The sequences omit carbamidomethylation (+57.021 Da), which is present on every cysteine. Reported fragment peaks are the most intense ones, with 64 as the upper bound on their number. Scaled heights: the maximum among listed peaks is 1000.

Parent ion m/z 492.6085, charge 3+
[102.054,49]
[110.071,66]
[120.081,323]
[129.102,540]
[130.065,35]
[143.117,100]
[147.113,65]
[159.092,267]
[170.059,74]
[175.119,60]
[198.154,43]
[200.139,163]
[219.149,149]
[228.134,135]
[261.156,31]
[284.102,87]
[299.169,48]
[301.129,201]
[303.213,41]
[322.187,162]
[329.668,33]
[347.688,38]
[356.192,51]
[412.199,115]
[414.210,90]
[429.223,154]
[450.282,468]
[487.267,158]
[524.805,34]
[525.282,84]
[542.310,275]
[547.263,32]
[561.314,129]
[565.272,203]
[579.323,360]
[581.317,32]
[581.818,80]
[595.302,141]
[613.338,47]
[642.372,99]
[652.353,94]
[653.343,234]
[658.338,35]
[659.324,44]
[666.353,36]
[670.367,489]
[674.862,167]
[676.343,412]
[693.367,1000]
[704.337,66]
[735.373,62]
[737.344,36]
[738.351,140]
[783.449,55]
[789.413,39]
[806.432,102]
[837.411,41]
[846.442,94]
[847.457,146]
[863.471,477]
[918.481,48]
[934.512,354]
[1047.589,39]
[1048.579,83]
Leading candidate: KWNLAGLNEFRK (secure)
Modified residues: none
Formula: C68H106N20O17
Monoisotopic mass: 1474.8045 Da
Error: -0.5 ppm
Intensity explained: 74%
Cleavages seen: 10 of 11
Observed mass: 1474.804 Da
Order not fixed by the main ion series: K1-W2
Peak assignments:
693.367 y5
129.102 y1-H2O
670.367 b6
863.471 y7
450.282 y3
676.343 y5-NH3
579.323 y4
934.512 y8
120.081 immonium F
542.310 b4
159.092 immonium W
653.343 b6-NH3
301.129 int(WN)
200.139 int(NL-CO)
429.223 b3
228.134 int(NL)
561.314 y4-H2O
412.199 b3-NH3
642.372 a6
846.442 y7-NH3
652.353 b6-H2O
414.210 int(WNL)
525.282 b4-NH3
147.113 y1
783.449 b7
356.192 int(NLAG)
102.054 immonium E
299.169 int(NLA)
613.338 b5
303.213 y2
1047.589 y9
789.413 y6-NH3
581.317 y10²⁺
547.263 int(NEFR)

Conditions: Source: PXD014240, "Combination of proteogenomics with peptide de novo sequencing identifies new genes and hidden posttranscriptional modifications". Origin (species): Sordaria macrospora. Sample conditions: strain: R19027 (wild type); genotype: wild type; genome: PRJNA391581; material: mycelium; time: 7 days; medium: BMM liquid medium; method: trypsin digestion, pH 8. The protease used was trypsin.